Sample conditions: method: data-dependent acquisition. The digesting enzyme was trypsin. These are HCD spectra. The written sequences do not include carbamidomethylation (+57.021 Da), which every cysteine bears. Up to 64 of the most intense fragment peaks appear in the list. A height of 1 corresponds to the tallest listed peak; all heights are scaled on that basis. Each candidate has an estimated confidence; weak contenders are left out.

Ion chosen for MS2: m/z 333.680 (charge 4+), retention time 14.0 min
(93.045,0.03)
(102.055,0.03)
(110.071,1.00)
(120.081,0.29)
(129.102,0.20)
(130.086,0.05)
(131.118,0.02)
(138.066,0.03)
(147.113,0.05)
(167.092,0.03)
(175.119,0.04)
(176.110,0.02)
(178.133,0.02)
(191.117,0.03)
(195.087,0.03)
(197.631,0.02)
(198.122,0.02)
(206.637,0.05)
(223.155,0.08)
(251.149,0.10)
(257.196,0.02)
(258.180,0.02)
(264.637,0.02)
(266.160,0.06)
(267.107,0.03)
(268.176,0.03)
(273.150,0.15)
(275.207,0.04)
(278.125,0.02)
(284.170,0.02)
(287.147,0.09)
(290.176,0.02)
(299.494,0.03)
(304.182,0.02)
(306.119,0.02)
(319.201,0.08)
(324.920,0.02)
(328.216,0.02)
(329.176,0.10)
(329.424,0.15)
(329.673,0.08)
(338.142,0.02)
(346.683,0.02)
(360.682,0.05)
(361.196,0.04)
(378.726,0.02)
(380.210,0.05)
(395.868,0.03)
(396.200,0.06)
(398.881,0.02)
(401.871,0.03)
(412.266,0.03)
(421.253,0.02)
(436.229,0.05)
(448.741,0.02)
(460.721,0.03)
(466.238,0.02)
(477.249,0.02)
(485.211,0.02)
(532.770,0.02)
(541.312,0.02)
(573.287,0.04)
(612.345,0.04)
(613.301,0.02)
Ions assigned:
147.11 → y1
275.21 → y2
412.27 → y3
206.64 → y3^2
541.31 → y4
612.35 → y5
380.21 → y6^2
448.74 → y7^2
299.49 → y7^3
477.25 → y8^2
398.88 → y10^3
251.15 → b2
436.23 → b4
573.29 → b5
287.15 → b5^2
360.68 → b6^2
396.20 → b7^2
460.72 → b8^2
395.87 → b10^3
129.10 → y1-H2O
130.09 → y1-NH3
257.20 → y2-H2O
258.18 → y2-NH3
198.12 → y3-NH3^2
532.77 → y9-NH3^2
223.16 → a2
329.18 → precursor-H2O^4
329.42 → precursor-NH3^4
167.09 → GH-CO internal
195.09 → GH internal
266.16 → HK internal
267.11 → EH internal
466.24 → AEHK internal
485.21 → HFAE internal
102.06 → Imm-E
110.07 → Imm-H
120.08 → Imm-F
329.67 → precursor-NH3^4+i
Candidate: HLQGHFAEHKK, probability 0.99
Mods: none
Matched intensity: 79%
Bonds covered: 10 of 10
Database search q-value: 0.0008
Specificity: one end was not made by the enzyme